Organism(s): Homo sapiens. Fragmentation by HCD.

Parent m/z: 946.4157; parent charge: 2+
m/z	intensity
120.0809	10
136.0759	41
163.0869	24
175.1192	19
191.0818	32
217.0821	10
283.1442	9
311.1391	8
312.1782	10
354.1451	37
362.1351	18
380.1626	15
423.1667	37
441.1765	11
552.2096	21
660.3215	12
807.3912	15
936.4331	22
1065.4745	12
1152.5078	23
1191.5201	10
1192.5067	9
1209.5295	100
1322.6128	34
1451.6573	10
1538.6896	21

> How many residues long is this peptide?
15 amino acid residues.

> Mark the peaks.
y1 +R	175.1192
y2 +H	312.1782
y5 +SNF	660.3215
y6 +F	807.3912
y7 +E	936.4331
y8 +E	1065.4745
y9 +S	1152.5078
y10 +G	1209.5295
y11 +I	1322.6128
y12 +E	1451.6573
y13 +S	1538.6896
b1 +[Carbamyl]-F	191.0818
b2 +Y	354.1451
b3 +S	441.1765
y10-H2O	1191.5201
y10-NH3	1192.5067
b3-H2O	423.1667
b4-H2O	552.2096
a1	163.0869
int SE	217.0821
imm F	120.0809
imm Y	136.0759

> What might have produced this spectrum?
[Carbamyl]-FYSEIGSEEFSNFHR (confident, 99%)

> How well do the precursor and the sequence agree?
Theoretical m/z = 946.4159, thus error = -0.2 ppm.